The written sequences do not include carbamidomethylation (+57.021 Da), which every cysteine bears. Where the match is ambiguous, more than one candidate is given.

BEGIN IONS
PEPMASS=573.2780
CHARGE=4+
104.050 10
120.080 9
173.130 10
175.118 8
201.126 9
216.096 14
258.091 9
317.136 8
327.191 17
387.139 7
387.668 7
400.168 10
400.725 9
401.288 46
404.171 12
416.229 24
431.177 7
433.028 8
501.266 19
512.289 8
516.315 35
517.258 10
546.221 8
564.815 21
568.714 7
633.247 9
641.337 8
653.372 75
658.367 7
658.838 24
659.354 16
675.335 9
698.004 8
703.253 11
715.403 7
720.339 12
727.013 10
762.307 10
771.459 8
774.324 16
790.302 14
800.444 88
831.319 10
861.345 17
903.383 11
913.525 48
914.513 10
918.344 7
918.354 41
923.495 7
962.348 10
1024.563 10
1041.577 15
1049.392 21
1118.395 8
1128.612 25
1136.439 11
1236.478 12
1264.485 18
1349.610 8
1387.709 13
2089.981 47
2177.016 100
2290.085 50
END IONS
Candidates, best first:
  LSCRPCEAGMSQLFHDLLR 99%
Modifications: only the fixed ones; Calculated monoisotopic mass: 2289.0817 Da; Precursor mass error: +0.5 ppm; Explained intensity: 65%; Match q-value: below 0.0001
Matched peaks:
m/z 104.050: imm(M)
m/z 120.080: imm(F)
m/z 173.130: a2
m/z 175.118: y1
m/z 201.126: b2
m/z 216.096: internal SQ
m/z 258.091: internal PC
m/z 327.191: y5^2
m/z 387.668: b6^2
m/z 400.725: y6^2
m/z 401.288: y3
m/z 404.171: internal SCR
m/z 512.289: y8-H2O^2
m/z 516.315: y4
m/z 517.258: b4
m/z 564.815: y9^2
m/z 653.372: y5
m/z 658.838: y11^2
m/z 774.324: b6
m/z 800.444: y6
m/z 903.383: b7
m/z 913.525: y7
m/z 1024.563: y8-NH3
m/z 1041.577: y8
m/z 1128.612: y9
m/z 1387.709: y12
m/z 2089.981: y17
m/z 2177.016: y18
m/z 2290.085: prec

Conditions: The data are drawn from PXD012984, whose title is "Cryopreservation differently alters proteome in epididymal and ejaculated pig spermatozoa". The biological source of the sample is Sus scrofa domesticus. Sample details: material: spermatozoa. Enzymatic digestion was performed using trypsin. Instrument used: TripleTOF 5600.